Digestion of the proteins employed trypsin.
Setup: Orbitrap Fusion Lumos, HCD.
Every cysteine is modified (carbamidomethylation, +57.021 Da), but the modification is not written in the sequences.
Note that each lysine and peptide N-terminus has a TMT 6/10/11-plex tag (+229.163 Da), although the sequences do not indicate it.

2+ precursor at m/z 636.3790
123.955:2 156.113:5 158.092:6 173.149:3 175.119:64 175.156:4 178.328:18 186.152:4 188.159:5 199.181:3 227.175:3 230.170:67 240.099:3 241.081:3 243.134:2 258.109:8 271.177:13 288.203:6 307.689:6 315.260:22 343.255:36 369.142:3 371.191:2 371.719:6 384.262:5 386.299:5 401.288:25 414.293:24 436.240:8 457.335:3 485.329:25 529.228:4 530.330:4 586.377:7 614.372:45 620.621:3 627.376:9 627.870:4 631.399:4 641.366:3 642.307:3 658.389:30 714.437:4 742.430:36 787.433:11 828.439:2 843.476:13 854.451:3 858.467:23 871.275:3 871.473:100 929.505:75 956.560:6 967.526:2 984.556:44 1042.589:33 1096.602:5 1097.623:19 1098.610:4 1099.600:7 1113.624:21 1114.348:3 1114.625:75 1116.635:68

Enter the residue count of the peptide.
It contains 9 residues.

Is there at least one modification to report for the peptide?
Negative.

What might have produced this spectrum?
LAAEQELIR, near certain, 99%

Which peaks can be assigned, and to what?
175.119 y1
288.203 y2
401.288 y3
530.330 y4
658.389 y5
787.433 y6
858.467 y7
929.505 y8
343.255 b1
414.293 b2
485.329 b3
614.372 b4
742.430 b5
871.473 b6
984.556 b7
158.092 y1-NH3
271.177 y2-NH3
384.262 y3-NH3
641.366 y5-NH3
854.451 b6-NH3
967.526 b7-NH3
315.260 a1
386.299 a2
457.335 a3
586.377 a4
714.437 a5
843.476 a6
956.560 a7
627.376 prec-H2O++
627.870 prec-NH3++
199.181 internal-LI-CO
227.175 internal-LI
240.099 internal-EQ-H2O
243.134 internal-EL
258.109 internal-EQ
371.191 internal-QEL
230.170 tag ion

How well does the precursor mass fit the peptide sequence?
Compared with the calculated m/z (636.3797), the error amounts to -1.1 ppm.

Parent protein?
Plectin (PLEC, Q15149), residues 1846 to 1854.

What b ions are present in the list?
b1, b2, b3, b4, b5, b6 and b7.